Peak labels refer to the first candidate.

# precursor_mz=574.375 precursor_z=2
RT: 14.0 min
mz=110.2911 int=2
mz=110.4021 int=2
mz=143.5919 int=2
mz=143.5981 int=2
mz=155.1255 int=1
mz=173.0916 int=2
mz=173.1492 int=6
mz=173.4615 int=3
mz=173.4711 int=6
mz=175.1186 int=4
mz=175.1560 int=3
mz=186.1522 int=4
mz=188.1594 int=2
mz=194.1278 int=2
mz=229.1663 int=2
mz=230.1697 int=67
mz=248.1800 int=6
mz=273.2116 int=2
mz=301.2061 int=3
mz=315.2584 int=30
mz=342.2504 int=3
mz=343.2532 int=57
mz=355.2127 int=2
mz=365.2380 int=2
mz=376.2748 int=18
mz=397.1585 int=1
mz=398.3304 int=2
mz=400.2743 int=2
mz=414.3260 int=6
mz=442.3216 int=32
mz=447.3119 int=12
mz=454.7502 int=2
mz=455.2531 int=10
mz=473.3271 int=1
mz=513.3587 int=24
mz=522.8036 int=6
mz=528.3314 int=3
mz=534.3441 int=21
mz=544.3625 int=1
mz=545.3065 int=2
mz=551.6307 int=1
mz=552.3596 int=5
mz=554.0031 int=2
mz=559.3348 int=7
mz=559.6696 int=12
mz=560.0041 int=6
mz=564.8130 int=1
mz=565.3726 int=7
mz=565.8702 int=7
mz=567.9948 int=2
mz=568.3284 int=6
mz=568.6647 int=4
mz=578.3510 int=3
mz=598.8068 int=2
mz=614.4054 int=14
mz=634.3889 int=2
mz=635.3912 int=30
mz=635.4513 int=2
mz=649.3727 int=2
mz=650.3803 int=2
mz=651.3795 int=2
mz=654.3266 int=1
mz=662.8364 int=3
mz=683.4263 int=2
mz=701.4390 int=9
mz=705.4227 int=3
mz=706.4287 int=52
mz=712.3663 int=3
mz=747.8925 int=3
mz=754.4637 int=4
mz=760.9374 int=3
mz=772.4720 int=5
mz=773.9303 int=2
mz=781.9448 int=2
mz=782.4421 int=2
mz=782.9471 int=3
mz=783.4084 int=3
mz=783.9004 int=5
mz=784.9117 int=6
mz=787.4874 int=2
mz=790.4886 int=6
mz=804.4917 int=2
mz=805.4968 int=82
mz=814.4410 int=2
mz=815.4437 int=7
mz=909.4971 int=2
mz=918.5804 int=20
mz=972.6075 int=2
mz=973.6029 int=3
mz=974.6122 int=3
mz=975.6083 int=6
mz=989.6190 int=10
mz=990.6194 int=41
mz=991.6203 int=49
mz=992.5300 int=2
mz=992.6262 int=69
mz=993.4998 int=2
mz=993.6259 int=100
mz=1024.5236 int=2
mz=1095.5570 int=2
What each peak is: 376.2748 is y1 +K(+229.16); 447.3119 is y2 +A; 534.3441 is y3 +S; 635.3912 is y4 +T; 706.4287 is y5 +A; 805.4968 is y6 +V; 343.2532 is b1 +(+229.16)-I; 442.3216 is b2 +V; 513.3587 is b3 +A; 614.4054 is b4 +T; 701.4390 is b5 +S; 772.4720 is b6 +A; 787.4874 is y6-H2O; 683.4263 is b5-H2O; 754.4637 is b6-H2O; 315.2584 is a1; 414.3260 is a2; 565.3726 is prec-H2O^2; 173.0916 is internal-AT; 230.1697 is whole tag; 565.8702 is prec-H2O^2 M+1
Possible sequences:
#1 (+229.16)-IVATSAK(+229.16) - 0.99
Modified residues: a TMT 6/10/11-plex tag on the N-terminus and a TMT 6/10/11-plex tag on K7; Formula: C46[13C]8H96N10[15N]2O14; Theoretical neutral mass: 1146.7378 Da; Bond coverage: 6 of 6; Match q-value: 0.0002; From protein: Ribose-5-phosphate isomerase (CTHT_0031680, G0S4N8); Organism: Chaetomium thermophilum

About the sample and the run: This sample is of Thermochaetoides thermophila origin. Sample details: strain: CGMCC 3.17990; material: mycelium; medium: CCM medium; time: 3 days growth; temperature: 30, 50 and 55 °C mixed in one TMT set; fraction: 3. The digest was prepared with trypsin. The spectra come from Q Exactive Plus, and fragmentation was by HCD.